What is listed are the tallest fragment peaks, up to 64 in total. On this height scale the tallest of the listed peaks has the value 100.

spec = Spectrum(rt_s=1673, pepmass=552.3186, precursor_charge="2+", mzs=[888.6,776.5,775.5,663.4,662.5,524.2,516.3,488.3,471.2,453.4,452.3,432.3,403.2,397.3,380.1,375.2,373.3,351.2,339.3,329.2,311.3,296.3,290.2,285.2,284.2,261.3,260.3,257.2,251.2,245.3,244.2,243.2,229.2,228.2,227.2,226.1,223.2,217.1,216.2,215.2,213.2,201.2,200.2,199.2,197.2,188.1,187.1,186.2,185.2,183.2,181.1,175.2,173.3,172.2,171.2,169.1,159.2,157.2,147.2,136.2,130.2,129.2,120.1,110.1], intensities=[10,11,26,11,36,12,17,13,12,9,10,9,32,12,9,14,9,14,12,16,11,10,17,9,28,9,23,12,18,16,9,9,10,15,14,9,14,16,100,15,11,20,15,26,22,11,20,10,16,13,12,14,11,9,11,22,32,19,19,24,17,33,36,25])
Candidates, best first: {"TNIISSDIIK": 0.99}
Calculated mass: 1102.6234 Da
Mass error: -0.7 ppm
Explained intensity: 32%
Cleavages seen: 7 of 9
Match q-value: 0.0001
Neutral mass: 1102.623 Da
Fragment ions:
- 129.2: y1-H2O
- 147.2: y1
- 199.2: b2-NH3
- 216.2: b2
- 243.2: y2-NH3
- 260.3: y2
- 311.3: b3-H2O
- 329.2: b3
- 373.3: y3
- 488.3: y4
- 662.5: y6
- 663.4: y6 isotope
- 775.5: y7
- 776.5: y7 isotope
- 888.6: y8

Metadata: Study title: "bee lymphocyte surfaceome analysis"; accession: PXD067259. Derived from Apis mellifera. Conditions of this sample: material: hemocytes; extract: cell-surface tryptic shaving peptides. The sample was digested using trypsin. Run on Orbitrap Exploris 240, fragmented with HCD. MS2 resolution: low (0.5 m/z tolerance).